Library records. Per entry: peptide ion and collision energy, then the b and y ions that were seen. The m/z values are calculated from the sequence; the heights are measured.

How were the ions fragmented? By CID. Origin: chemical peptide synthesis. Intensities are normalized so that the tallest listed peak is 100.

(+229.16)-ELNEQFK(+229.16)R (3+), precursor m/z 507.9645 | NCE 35
175.119: 8 <y1>
266.692: 1 <y2^2>
340.226: 5 <y3^2>
359.213: 13 <b1>
404.256: 100 <y4^2>
468.777: 5 <y5^2>
472.297: 18 <b2>
525.798: 3 <y6^2>
582.340: 18 <y7^2>
586.340: 20 <b3>
674.387: 39 <b7^2>
679.445: 1 <y3>
715.382: 39 <b4>
843.441: 6 <b5>
990.509: 2 <b6>

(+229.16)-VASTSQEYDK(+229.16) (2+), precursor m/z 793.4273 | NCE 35
329.239: 16 <b1>
376.276: 91 <y1>
400.276: 17 <b2>
487.308: 16 <b3>
491.303: 13 <y2>
499.753: 1 <y6^2>
550.277: 2 <y7^2>
588.355: 12 <b4>
629.312: 2 <y9^2>
654.366: 32 <y3>
675.387: 6 <b5>
783.409: 59 <y4>
803.446: 10 <b6>
911.467: 6 <y5>
932.489: 33 <b7>
998.499: 27 <y6>
1095.552: 12 <b8>
1099.547: 15 <y7>
1186.579: 33 <y8>
1210.579: 100 <b9>
1257.616: 48 <y9>

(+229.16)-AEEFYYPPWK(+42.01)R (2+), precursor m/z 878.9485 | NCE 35
301.207: 8 <b1>
345.224: 2 <y2>
430.250: 18 <b2>
531.304: 12 <y3>
559.292: 35 <b3>
628.357: 9 <y4>
706.361: 37 <b4>
725.409: 100 <y5>
728.848: 1 <y10^2>
791.893: 1 <b10^2>
869.424: 50 <b5>
888.473: 21 <y6>
1032.488: 93 <b6>
1051.536: 26 <y7>
1129.540: 7 <b7>
1198.604: 35 <y8>
1327.647: 19 <y9>
1412.672: 3 <b9>
1456.690: 14 <y10>
1582.778: 7 <b10>

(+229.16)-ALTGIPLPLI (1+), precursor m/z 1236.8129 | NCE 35
414.291: 5 <b2>
515.339: 9 <b3>
552.376: 5 <y5>
572.361: 34 <b4>
685.445: 100 <b5>
782.497: 6 <b6>
823.529: 1 <y8>
895.581: 58 <b7>
936.613: 2 <y9>
992.634: 1 <b8>
1105.718: 15 <b9>

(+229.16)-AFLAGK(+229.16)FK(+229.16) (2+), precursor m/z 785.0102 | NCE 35
301.207: 34 <b1>
376.276: 27 <y1>
448.276: 69 <b2>
469.315: 15 <y4^2>
504.834: 16 <y5^2>
523.344: 67 <y2>
561.360: 91 <b3>
597.376: 13 <b7^2>
632.397: 57 <b4>
634.910: 37 <y7^2>
689.418: 13 <b5>
880.602: 15 <y3>
937.624: 94 <y4>
1008.661: 100 <y5>
1046.676: 37 <b6>
1121.745: 52 <y6>
1193.745: 25 <b7>
1268.813: 47 <y7>

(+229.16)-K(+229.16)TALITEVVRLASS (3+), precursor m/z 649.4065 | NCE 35
294.218: 6 <b1^2>
344.742: 13 <b2^2>
366.224: 22 <y7^2>
380.260: 46 <b3^2>
436.802: 100 <b4^2>
493.344: 77 <b5^2>
533.304: 9 <y5>
543.868: 27 <b6^2>
587.428: 2 <b1>
594.353: 6 <y11^2>
608.389: 92 <b7^2>
629.872: 22 <y12^2>
632.373: 15 <y6>
657.924: 27 <b8^2>
688.476: 2 <b2>
707.458: 9 <b9^2>
731.441: 23 <y7>
759.513: 4 <b3>
785.508: 8 <b10^2>
842.050: 12 <b11^2>
860.484: 22 <y8>
872.597: 11 <b4>
877.569: 19 <b12^2>
921.085: 5 <b13^2>
961.531: 46 <y9>
985.681: 5 <b5>
1074.615: 18 <y10>
1187.699: 12 <y11>
1258.737: 2 <y12>
1359.784: 3 <y13>